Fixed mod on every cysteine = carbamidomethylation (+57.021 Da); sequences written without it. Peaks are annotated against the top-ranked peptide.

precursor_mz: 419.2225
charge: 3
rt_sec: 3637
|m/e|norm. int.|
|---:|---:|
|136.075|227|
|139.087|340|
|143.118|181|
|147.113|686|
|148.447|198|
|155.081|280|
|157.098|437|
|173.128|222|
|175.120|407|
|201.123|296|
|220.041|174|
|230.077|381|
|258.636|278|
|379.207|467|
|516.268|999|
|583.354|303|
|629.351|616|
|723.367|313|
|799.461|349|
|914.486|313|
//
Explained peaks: y1 +R at 175.120 | y3 +GF at 379.207 | y4 +H at 516.268 | y4^2 at 258.636 | y5 +L at 629.351 | y7 +GL at 799.461 | y8 +D at 914.486 | b2 +VG at 157.098 | b2-H2O at 139.087 | b8-NH3 at 723.367 | int. ND at 230.077
First choice: VGANDGLLHGFR
Assignment confidence: 99%
Other contenders: -
Modifications: none
Calculated monoisotopic mass: 1254.6469 Da
Matched intensity: 66%
Bond coverage: 7 of 11
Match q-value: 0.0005
From protein: Type-4 fimbrial biogenesis pilY1-related protein (Rmet_0192, Q1LRZ8)
Location: 587-598
Stretches of unproven order: V1-G2, A3-N4, G6-L7, G10-F11

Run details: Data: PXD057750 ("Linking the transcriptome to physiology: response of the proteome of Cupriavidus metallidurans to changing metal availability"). Organism(s): Cupriavidus metallidurans CH34. Sample details: medium: Tris-buffered mineral salt medium with sodium gluconate. The proteins had been digested by trypsin. Mass spectrometer Orbitrap Exploris 480, fragmentation HCD.